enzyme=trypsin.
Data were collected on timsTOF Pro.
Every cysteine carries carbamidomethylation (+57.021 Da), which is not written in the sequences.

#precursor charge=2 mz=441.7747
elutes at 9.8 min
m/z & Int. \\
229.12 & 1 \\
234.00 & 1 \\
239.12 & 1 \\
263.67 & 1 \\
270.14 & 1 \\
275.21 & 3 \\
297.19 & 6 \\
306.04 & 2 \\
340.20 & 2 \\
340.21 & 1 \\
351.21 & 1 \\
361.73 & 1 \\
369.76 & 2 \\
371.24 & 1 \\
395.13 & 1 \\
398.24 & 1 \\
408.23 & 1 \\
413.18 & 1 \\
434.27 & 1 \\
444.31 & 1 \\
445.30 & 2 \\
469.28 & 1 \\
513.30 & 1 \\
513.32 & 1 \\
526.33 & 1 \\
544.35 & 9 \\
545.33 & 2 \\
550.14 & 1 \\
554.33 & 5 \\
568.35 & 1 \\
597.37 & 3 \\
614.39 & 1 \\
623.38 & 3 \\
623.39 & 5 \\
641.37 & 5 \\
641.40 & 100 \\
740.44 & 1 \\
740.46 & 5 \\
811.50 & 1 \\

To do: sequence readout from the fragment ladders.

Charge 2+ and m/z 441.7747 put the neutral mass of the precursor at 881.535 Da.

We read the y series from the C-terminus, starting from water plus a proton (19.018):
y2 275.21: +256.19 = possibly K + K
y? 544.35: +269.14 = a stretch of undetermined residues
y? 641.40: +97.05 = P
y? 740.46: +99.06 = V
y? 811.50: +71.04 = A
From the last y ion up to MH+: 71.04 = A

Sequence with mass gaps: AAVP[269.14][256.19].

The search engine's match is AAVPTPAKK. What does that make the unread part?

TPA weighs 269.138, for the gap of 269.14.
KK weighs 256.190, for the gap of 256.19.
Calculated mass 881.533 Da; observed 881.535 Da.

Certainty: secure, 99%
Peak assignments:
275.21: y2
544.35: y5
641.40: y6
740.46: y7
811.50: y8
526.33: y5-H2O
263.67: y5-H2O++
623.39: y6-H2O
361.73: y7-H2O++
297.19: int PAK
398.24: int TPAK